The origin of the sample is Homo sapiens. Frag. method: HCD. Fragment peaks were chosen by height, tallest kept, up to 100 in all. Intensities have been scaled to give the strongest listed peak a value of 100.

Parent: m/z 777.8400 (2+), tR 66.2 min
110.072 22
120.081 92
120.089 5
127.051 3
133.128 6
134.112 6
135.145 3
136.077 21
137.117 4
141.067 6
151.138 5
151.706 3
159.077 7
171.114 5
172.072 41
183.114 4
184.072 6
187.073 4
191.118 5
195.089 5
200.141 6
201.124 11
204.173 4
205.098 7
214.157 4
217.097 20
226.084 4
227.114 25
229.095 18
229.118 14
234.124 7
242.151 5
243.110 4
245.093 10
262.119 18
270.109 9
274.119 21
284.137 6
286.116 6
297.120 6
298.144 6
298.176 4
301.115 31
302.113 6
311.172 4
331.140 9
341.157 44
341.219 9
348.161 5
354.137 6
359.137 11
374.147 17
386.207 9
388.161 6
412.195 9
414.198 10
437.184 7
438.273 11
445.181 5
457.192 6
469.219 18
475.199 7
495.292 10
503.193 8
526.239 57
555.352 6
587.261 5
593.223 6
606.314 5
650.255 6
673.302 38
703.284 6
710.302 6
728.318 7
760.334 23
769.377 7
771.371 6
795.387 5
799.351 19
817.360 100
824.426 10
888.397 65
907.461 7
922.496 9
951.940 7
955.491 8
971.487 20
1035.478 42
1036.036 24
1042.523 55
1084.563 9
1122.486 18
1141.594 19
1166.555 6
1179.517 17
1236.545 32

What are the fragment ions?
imm(H) 110.072
imm(F) 120.081
b2 172.072
int(GH) 195.089
int(FG) 205.098
y2 227.114
int(NF-CO) 234.124
int(GGAG) 243.110
int(NF) 262.119
y3 284.137
b3-NH3 302.113
y4 341.157
b4-NH3 359.137
y5 412.195
y6 469.219
b6-NH3 503.193
y7 526.239
b7-NH3 650.255
y8 673.302
y9 760.334
y10-H2O 799.351
y10 817.360
y11 888.397
y12 1035.478
y13 1122.486
y14 1179.517
y15 1236.545

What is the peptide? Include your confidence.
GNFGGSFAGSFGGAGGHA (confidence 99%)

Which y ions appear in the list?
y2, y3, y4, y5, y6, y7, y8, y9, y10, y11, y12, y13, y14 and y15.

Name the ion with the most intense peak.
m/z 817.360 is due to y10, that is, the last 10 residues (GSFGGAGGHA), charge 1+.

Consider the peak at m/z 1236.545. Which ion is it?
m/z 1236.545 is y15: the last 15 residues (GGSFAGSFGGAGGHA), charge 1+.